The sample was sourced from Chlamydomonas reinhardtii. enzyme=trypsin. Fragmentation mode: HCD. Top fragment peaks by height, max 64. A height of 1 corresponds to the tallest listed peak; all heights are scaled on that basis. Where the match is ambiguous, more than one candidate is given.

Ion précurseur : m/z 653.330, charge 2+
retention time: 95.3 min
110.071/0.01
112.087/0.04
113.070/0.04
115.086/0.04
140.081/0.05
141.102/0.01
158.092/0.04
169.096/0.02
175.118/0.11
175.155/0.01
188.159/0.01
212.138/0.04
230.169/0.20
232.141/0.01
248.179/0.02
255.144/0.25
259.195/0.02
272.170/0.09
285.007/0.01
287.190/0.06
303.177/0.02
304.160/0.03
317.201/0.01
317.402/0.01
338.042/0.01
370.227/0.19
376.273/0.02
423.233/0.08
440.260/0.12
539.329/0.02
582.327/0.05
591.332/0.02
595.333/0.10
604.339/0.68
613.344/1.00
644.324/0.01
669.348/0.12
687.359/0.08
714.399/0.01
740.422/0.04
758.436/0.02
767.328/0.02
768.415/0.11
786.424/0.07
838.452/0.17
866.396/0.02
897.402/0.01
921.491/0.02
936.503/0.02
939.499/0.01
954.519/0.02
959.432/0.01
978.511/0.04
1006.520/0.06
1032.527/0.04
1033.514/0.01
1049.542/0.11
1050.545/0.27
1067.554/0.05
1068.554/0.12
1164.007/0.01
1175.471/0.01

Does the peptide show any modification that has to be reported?
Yes, the peptide is modified: a TMT 6/10/11-plex tag on the N-terminus and phosphorylation on T2.

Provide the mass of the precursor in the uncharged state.
Mass (neutral) 1304.645 Da, computed as (m/z − 1.00728) × 2.

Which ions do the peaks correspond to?
112.087 imm R-NH3, 141.102 internal PA-CO, 158.092 y1-NH3, 169.096 internal PA, 175.118 y1, 230.169 intact tag, 255.144 y2-NH3, 259.195 a1, 272.170 y2, 287.190 b1, 370.227 b2-H3PO4, 423.233 y4-NH3, 440.260 y4, 539.329 y5, 604.339 prec-H3PO4 2+, 644.324 prec-H2O 2+, 669.348 b6-H3PO4, 767.328 b6, 768.415 b7-H3PO4, 838.452 y9, 866.396 b7, 921.491 y10-H3PO4, 936.503 b9-H3PO4

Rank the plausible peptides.
- [TMT6plex]-GT[Phospho]GGANVPAPR	99%

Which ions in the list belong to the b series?
b1, b6 and b7.

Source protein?
Flagellar associated protein (CHLRE_16g654150v5, A0A2K3CT22), residues 472 to 482.

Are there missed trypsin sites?
There are none.